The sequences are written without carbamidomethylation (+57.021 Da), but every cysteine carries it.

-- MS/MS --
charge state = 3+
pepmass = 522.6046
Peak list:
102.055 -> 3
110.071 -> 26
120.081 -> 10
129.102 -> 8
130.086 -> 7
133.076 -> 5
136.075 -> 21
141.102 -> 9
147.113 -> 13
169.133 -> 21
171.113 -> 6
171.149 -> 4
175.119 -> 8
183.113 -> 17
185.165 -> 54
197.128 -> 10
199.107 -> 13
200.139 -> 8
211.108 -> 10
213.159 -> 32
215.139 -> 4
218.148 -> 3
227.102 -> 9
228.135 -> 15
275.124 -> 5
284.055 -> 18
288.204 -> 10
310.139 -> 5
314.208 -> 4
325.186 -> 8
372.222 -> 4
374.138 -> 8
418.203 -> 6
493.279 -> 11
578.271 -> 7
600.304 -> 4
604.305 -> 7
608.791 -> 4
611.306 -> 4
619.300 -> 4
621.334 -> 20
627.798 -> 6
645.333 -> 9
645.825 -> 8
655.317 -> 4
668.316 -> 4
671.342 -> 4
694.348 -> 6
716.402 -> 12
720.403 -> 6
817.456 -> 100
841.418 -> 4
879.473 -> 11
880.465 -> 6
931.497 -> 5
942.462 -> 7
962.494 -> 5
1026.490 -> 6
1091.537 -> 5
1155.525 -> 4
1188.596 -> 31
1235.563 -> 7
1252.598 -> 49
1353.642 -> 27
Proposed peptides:
1. VLTPEM[+15.9949]YANLRDK (confidence 0.99)
Molecular formula: C68H112N18O22S
Theoretical neutral mass: 1564.7919 Da
Precursor mass error: +0.0 ppm
Bond coverage: 7 of 12
Protein match: creatine kinase (ckbb, Q8AY63)
Residues: 33-45
Observed mass: 1564.792 Da
Residues whose order the peaks leave open: V1-L2, A8-D12
What each peak is:
147.11 y1
716.40 y6
879.47 y7
1026.49 y8
578.27 y9++
1252.60 y10
418.20 y10+++
1353.64 y11
213.16 b2
314.21 b3
129.10 y1-H2O
130.09 y1-NH3
1188.60 y10-CH4SO
1235.56 y10-NH3
668.32 y11-H2O++
185.17 a2
374.14 int(PEM[+15.9949])
102.06 imm(E)
136.08 imm(Y)

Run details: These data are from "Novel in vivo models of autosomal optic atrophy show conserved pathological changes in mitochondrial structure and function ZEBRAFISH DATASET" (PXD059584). The sample under study is from Danio rerio. The sample: material: larval heads. enzyme=trypsin. MS instrument: Q Exactive. Fragments with a clear isotope pattern were recalculated as singly charged ions.